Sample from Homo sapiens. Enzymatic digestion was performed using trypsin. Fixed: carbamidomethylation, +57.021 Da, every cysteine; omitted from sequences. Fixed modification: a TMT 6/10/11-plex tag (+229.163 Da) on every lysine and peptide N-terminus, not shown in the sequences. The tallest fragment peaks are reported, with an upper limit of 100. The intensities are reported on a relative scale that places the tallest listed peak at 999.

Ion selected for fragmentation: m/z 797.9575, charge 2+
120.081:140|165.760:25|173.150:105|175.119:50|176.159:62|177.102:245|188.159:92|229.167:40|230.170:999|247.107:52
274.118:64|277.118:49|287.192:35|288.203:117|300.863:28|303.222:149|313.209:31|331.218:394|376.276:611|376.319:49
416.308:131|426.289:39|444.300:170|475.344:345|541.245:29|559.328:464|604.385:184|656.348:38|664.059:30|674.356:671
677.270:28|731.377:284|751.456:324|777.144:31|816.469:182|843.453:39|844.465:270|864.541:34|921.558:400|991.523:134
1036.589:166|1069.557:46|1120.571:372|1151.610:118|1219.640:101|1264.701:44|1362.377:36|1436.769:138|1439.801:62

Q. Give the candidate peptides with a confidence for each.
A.
  TIDDGIFEVK (prob. 0.99)

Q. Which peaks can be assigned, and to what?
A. 376.276: y1, 475.344: y2, 604.385: y3, 751.456: y4, 864.541: y5, 921.558: y6, 1036.589: y7, 1151.610: y8, 1264.701: y9, 331.218: b1, 444.300: b2, 559.328: b3, 674.356: b4, 731.377: b5, 844.465: b6, 991.523: b7, 1120.571: b8, 1219.640: b9, 426.289: b2-H2O, 656.348: b4-H2O, 303.222: a1, 416.308: a2, 816.469: a6, 277.118: internal FE, 120.081: F immonium, 230.170: intact tag

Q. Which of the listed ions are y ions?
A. y1, y2, y3, y4, y5, y6, y7, y8 and y9.

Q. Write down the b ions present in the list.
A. b1, b2, b3, b4, b5, b6, b7, b8 and b9.

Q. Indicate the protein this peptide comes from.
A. Heat shock 70 kDa protein 1-like (HSPA1L, P34931), residues 213 to 222 (shared; other genes: 1).

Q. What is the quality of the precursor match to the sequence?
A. The theoretical value, m/z 797.9583, yields a relative error of -1.0 ppm.